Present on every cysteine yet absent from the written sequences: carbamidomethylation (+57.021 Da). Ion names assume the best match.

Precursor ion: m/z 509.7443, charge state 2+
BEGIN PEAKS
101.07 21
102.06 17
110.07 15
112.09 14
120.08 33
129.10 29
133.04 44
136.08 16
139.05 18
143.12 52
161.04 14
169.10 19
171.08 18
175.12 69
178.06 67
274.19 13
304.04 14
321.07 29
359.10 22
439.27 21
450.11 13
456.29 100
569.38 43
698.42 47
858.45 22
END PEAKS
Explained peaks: 175.12 y1, 456.29 y4, 569.38 y5, 698.42 y6, 858.45 y7, 321.07 b2, 450.11 b3, 439.27 y4-NH3, 133.04 a1, 169.10 internal PA, 102.06 imm E, 112.09 imm R-NH3
Candidates, best first: {"CCELPALR": "confident, 99%"}
PTMs: only the fixed ones; Chemical formula: C41H71N13O13S2; Error: +0.5 ppm; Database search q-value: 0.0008; From protein: Collagen alpha-1(XIV) chain (COL14A1, A0A9L0RD15); Residues: 1432-1439; Species: Equus caballus; Measured neutral mass: 1017.474 Da; Stretches of unproven order: P5-L7

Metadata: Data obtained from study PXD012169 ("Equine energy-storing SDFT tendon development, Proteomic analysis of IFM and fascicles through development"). Organism: Equus caballus. Sample conditions: material: superficial digital flexor tendon interfascicular matrix; time: foetus (6-9 months gestation). Proteins were cut into peptides with trypsin. Instrument | Q Exactive.